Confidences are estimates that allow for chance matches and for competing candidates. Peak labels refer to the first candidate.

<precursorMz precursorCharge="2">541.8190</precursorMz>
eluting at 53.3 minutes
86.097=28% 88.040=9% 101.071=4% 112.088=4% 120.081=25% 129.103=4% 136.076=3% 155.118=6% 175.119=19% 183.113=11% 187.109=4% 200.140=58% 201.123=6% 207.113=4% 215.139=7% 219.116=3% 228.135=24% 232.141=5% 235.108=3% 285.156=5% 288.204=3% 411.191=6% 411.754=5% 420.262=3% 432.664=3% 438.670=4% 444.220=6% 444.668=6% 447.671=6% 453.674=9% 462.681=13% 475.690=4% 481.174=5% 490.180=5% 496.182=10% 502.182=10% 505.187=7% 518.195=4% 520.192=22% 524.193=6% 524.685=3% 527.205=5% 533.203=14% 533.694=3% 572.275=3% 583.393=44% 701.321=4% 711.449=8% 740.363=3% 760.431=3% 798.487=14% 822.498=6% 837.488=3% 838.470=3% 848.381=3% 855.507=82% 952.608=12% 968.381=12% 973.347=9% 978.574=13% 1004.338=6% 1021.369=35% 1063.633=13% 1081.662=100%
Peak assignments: 175.119 [y1]; 288.204 [y2]; 583.393 [y5]; 711.449 [y6]; 798.487 [y7]; 855.507 [y8]; 228.135 [b2]; 285.156 [b3]; 837.488 [y8-H2O]; 200.140 [a2]; 86.097 [imm L/I]; 101.071 [imm Q]; 112.088 [imm R-NH3]
Candidate: NLGSQPVVLR
Estimated probability: 99%
Modifications: none; Mass error: -0.9 ppm; Matched intensity: 38%; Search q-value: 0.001; Source protein: Agrin (AGRN, O00468); Position in protein: 1956-1965; Order not fixed by the main ion series: N1-L2, P6-V8

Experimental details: The sample was obtained from Homo sapiens. Conditions of this sample: extract: MHC class I immunoprecipitated peptides. No digest: the peptides were measured without adding a protease. Acquired on orbitrap.